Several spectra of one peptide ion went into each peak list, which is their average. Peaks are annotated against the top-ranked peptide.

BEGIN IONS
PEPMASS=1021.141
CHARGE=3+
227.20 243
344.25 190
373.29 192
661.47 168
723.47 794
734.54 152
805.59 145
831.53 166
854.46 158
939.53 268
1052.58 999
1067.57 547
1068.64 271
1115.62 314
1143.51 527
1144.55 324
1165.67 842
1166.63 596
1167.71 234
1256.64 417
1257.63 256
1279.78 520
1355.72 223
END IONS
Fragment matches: y7 723.47; y10 1052.58; y11 1165.67; y8-NH3 805.59; a7 939.53; y11+i 1166.63
ID: LFFHDC[Carbamidomethyl]FVQGC[Carbamidomethyl]DGSILLDDVGSFVGEK
Reliability: about even

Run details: Source species: Zea mays. Fragmentation = HCD. Fragments were measured at unit resolution, so match them within 0.5 m/z.